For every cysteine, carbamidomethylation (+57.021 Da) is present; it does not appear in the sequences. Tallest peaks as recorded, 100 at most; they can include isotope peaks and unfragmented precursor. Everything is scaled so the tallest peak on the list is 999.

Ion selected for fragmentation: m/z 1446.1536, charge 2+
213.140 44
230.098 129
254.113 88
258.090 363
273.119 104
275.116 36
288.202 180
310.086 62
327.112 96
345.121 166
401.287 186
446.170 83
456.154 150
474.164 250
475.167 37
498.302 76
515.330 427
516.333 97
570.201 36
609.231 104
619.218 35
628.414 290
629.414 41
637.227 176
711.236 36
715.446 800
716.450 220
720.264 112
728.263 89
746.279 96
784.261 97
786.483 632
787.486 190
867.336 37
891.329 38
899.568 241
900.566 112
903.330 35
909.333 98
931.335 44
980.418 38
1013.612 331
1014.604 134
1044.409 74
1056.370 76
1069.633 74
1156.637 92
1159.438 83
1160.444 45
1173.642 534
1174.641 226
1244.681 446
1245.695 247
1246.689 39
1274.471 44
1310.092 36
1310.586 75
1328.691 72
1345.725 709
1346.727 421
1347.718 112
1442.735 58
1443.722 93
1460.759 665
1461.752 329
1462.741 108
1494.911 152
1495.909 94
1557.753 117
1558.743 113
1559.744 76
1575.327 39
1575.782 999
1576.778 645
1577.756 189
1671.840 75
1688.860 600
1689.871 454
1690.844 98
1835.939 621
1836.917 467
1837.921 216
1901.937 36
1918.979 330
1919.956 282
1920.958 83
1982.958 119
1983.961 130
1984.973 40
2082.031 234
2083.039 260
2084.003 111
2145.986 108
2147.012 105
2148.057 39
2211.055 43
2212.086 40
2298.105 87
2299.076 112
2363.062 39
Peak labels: {"288.20": "y(2) +LR", "401.29": "y(3) +L", "515.33": "y(4) +N", "628.41": "y(5) +L", "715.45": "y(6) +S", "786.48": "y(7) +A", "899.57": "y(8) +L", "1013.61": "y(9) +N", "1173.64": "y(10) +C", "1244.68": "y(11) +A", "1345.73": "y(12) +T", "1460.76": "y(13) +D", "1575.78": "y(14) +D", "1688.86": "y(15) +L", "1835.94": "y(16) +F", "1982.96": "y(17) +M[Oxidation]", "1310.09": "y(22) 2+", "273.12": "b(3) +ASN", "746.28": "b(7)", "909.33": "b(8) +Y", "1056.37": "b(9) +M[Oxidation]", "498.30": "y(4)-NH3", "1328.69": "y(12)-NH3", "1442.74": "y(13)-H2O", "1443.72": "y(13)-NH3", "1557.75": "y(14)-H2O", "1671.84": "y(15)-NH3", "1918.98": "y(17)-CH4SO", "2082.03": "y(18)-CH4SO", "2298.11": "y(20)-CH4SO", "728.26": "b(7)-H2O", "891.33": "b(8)-H2O", "258.09": "int. PC", "327.11": "int. PCS-H2O", "345.12": "int. PCS", "474.16": "int. PCSE", "637.23": "int. PCSEY", "784.26": "int. PCSEYM[Oxidation]", "475.17": "int. PCSE isotope", "516.33": "y(4) isotope", "629.41": "y(5) isotope", "716.45": "y(6) isotope", "787.49": "y(7) isotope", "900.57": "y(8) isotope", "1174.64": "y(10) isotope", "1310.59": "y(22) 2+ isotope", "1346.73": "y(12) isotope", "1461.75": "y(13) isotope", "1558.74": "y(14)-H2O isotope", "1559.74": "y(14)-H2O 2nd isotope", "1576.78": "y(14) isotope", "1689.87": "y(15) isotope", "1983.96": "y(17) isotope", "1984.97": "y(17) 2nd isotope", "2083.04": "y(18)-CH4SO isotope"}
Candidates:
- ASNPCSEYM[Oxidation]FLDDTACNLASLNLLR (0.99)
Modifications: oxidation on M9; Molecular formula: C121H191N33O43S3; Monoisotopic mass: 2890.2936 Da; Explained intensity: 76%; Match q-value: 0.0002

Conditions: Derived from Hyphomicrobium sp. MC8b. Recorded for this sample: strain: MC8b; material: cells; medium: mineral minimal medium; time: exponential phase; genome: PRJEB40967. Protein cleavage by trypsin. The spectra were recorded on Q Exactive HF.